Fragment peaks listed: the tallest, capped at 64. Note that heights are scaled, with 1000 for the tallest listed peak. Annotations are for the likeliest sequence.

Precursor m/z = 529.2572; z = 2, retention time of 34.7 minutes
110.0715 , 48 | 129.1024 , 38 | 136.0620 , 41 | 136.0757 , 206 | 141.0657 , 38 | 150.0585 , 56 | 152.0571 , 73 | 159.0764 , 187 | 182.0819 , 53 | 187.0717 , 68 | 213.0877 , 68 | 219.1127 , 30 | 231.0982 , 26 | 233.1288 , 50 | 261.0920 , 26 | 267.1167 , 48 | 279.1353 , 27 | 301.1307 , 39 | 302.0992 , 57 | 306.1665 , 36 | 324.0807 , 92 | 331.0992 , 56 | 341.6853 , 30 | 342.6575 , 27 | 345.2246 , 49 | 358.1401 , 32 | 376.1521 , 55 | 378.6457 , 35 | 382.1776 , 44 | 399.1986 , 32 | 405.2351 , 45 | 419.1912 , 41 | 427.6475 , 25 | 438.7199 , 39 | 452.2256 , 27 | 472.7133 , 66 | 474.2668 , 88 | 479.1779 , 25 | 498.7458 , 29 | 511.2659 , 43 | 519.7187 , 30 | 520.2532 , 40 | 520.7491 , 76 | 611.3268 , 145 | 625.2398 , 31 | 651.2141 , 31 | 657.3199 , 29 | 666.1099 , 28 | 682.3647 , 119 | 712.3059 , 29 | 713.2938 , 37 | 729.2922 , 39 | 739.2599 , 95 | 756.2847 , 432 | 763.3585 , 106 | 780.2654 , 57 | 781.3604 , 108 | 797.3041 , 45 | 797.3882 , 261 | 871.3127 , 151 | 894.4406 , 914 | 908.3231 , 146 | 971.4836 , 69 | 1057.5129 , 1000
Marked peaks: imm. H at 110.0715 | imm. Y at 136.0757 | a2 at 233.1288 | y5^2+ at 306.1665 | y6^2+ at 341.6853 | y3 at 345.2246 | b3-H2O at 358.1401 | b3 at 376.1521 | y7^2+ at 399.1986 | y8-H2O^2+ at 438.7199 | y4 at 474.2668 | p-H2O^2+ at 520.2532 | p-NH3^2+ at 520.7491 | y5 at 611.3268 | y6 at 682.3647 | b6 at 713.2938 | y7 at 797.3882 | y8 at 894.4406 | p at 1057.5129
Best hit: YPDAHEGRL (0.99)
PTMs: none; Chemical formula: C46H68N14O15; Theoretical neutral mass: 1056.4989 Da; Source protein: Endoribonuclease Dicer (DICER1, Q9UPY3); Taxon: Homo sapiens; Precursor neutral mass: 1056.500 Da; Order taken from the database: G7-L9

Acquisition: Source species: Homo sapiens. Conditions of this sample: material: primary tumor tissue (rectum); clinical group: rectum adenocarcinoma; extract: HLA class I peptides (W6/32 immunoprecipitation). Protease: none. Run on Orbitrap Ascend.